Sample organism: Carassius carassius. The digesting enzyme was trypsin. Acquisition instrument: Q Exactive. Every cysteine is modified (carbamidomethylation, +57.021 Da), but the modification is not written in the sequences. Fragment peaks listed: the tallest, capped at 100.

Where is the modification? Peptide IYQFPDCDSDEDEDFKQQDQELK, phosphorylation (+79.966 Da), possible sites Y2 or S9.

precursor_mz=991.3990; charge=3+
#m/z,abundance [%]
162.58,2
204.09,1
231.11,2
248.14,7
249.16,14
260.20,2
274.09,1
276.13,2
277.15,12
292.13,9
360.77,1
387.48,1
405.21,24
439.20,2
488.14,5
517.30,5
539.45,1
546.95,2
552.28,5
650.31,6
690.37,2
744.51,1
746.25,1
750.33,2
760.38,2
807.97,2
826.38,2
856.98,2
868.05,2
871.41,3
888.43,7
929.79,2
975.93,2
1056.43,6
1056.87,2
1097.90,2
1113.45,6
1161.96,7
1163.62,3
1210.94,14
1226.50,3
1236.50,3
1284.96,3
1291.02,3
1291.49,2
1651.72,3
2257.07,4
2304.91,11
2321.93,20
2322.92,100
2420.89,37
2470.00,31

b(3) at 405.21, y(19)(2+) at 1210.94 and y(19) at 2420.89 will fit S9 but will not fit Y2. Site = S9; peptide = IYQFPDCDS(+79.97)DEDEDFKQQDQELK.

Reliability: near certain
Explained peaks: 260.20 y(2), 517.30 y(4), 760.38 y(6), 888.43 y(7), 1163.62 y(9), 1651.72 y(13), 826.38 y(13)(2+), 2420.89 y(19), 1210.94 y(19)(2+), 277.15 b(2), 405.21 b(3), 552.28 b(4), 871.41 y(7)-NH3, 975.93 y(16)-H3PO4(2+), 1113.45 y(18)-H3PO4(2+), 2322.92 y(19)-H3PO4, 1161.96 y(19)-H3PO4(2+), 2470.00 y(20)-H3PO4, 1097.90 b(17)-H2O(2+), 249.16 a(2), 248.14 int(QF-CO), 276.13 int(QF), 292.13 int(YQ), 439.20 int(YQF), 488.14 int(PDCD)